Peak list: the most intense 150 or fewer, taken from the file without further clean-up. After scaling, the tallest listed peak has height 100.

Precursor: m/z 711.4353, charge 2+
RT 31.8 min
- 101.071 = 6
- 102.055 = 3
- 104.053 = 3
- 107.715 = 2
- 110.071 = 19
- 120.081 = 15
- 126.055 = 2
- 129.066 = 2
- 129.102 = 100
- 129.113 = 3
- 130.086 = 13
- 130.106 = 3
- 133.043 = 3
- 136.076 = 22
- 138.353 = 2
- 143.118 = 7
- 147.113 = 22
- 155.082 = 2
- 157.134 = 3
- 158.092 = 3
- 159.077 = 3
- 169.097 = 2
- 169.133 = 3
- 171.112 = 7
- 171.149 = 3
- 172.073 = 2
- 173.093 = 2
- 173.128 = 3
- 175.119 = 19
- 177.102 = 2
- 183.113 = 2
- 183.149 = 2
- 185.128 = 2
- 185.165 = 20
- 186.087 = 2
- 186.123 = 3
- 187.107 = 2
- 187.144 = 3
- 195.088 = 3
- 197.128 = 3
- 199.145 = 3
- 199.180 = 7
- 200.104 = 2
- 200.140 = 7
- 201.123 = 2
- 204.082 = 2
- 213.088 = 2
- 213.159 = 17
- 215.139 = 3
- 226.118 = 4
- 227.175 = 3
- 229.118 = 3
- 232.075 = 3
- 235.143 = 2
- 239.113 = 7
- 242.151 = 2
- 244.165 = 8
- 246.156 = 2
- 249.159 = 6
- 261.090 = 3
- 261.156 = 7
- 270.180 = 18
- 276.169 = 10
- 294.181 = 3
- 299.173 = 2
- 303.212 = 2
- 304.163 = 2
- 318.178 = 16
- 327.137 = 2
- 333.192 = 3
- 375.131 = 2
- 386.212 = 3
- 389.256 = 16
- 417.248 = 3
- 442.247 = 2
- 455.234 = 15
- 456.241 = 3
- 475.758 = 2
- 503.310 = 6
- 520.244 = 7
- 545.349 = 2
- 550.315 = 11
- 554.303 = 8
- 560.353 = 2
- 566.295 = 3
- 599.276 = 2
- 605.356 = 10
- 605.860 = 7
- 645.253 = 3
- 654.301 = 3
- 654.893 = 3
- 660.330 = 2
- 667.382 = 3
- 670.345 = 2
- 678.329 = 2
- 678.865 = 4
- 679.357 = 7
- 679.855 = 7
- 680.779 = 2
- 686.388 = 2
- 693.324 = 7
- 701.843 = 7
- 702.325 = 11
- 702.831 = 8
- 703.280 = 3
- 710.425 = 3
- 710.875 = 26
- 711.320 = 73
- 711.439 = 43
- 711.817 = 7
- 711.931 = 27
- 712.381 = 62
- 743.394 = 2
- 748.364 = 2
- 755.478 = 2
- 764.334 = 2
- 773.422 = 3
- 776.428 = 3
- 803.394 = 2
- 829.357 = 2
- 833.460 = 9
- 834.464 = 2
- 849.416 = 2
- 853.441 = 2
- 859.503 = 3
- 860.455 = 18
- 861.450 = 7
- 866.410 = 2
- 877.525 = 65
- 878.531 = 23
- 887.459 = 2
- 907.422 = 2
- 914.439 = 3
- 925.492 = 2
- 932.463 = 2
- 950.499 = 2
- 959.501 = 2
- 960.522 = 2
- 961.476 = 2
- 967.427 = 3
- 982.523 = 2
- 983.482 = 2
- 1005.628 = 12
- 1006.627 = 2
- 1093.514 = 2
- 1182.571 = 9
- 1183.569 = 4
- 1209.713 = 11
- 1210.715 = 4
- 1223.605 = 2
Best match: LVGFKPIIVHGGGK (prob. 99%)
Mods: none | Elemental formula: C68H112N18O15 | Precursor error: +0.4 ppm | Matched intensity: 41% | Bond coverage: 11 of 13 | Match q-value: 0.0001 | Residues the ladder does not order: P6-I7
Annotation: y1 = 147.113, y3 = 261.156, y4 = 318.178, y5 = 455.234, y6 = 554.303, y7 = 667.382, y9 = 877.525, y10 = 1005.628, y10^2 = 503.310, y12 = 1209.713, y12^2 = 605.356, y13^2 = 654.893, b2 = 213.159, b3 = 270.180, b4 = 417.248, b5 = 545.349, b7 = 755.478, y1-H2O = 129.102, y1-NH3 = 130.086, y2-H2O = 186.123, y2-NH3 = 187.107, a2 = 185.165, a4 = 389.256, internal GGG = 172.073, internal VGF = 304.163, internal GFK = 333.192, internal PIIVH = 560.353, H immonium = 110.071, F immonium = 120.081, y1-H2O 13C = 130.106, y5 13C = 456.241, y12^2 13C = 605.860, y9 13C = 878.531, y10 13C = 1006.627, y12 13C = 1210.715

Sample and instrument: Protease for the digest: trypsin.